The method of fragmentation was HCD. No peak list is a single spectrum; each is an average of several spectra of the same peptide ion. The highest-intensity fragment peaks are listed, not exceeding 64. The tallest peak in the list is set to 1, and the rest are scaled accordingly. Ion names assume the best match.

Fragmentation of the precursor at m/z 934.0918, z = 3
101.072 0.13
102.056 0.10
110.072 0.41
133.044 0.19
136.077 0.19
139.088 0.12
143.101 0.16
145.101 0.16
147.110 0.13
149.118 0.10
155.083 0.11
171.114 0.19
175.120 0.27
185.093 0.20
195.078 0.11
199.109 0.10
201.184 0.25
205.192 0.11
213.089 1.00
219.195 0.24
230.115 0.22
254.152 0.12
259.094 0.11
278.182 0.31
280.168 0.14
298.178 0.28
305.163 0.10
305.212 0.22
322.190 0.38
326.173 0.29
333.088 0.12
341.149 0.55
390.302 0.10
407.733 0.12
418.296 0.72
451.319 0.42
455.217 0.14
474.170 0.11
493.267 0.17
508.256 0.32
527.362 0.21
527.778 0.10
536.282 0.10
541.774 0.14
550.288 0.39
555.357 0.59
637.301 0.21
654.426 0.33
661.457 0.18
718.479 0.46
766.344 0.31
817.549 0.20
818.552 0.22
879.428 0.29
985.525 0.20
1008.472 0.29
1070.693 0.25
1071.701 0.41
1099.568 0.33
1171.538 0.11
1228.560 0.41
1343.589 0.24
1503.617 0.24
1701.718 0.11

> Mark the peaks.
102.056 [imm E], 110.072 [imm H], 133.044 [imm C(cam)], 136.077 [imm Y], 171.114 [internal PT-CO], 175.120 [y1], 199.109 [internal PT], 259.094 [internal EE], 278.182 [b2^2+], 305.163 [y2-NH3], 305.212 [intact tag], 322.190 [y2], 333.088 [internal C(cam)DG], 390.302 [a1], 407.733 [b4^2+], 418.296 [b1], 474.170 [internal PTC(cam)D], 493.267 [b6^2+], 508.256 [y4], 527.362 [a2], 541.774 [b7-NH3^2+], 550.288 [b7^2+], 555.357 [b2], 637.301 [y5], 654.426 [b3], 766.344 [y6], 879.428 [y7], 985.525 [b6], 1008.472 [y8], 1099.568 [b7], 1171.538 [y9], 1228.560 [y10], 1343.589 [y11], 1503.617 [y12], 1701.718 [y14]

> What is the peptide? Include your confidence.
(itraq8)-LHVC(cam)GNNPTC(cam)DGYEIEEGEFR (firm, 99%)

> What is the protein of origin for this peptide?
DNA topoisomerase 1 (topA, P06612), residues 680 to 700.

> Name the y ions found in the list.
y1, y2, y4, y5, y6, y7, y8, y9, y10, y11, y12 and y14.

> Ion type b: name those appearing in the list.
b1, b2, b3, b4, b6 and b7.

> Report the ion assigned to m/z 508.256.
The signal at m/z 508.256 corresponds to y4, namely the last 4 residues (GEFR), charge 1+.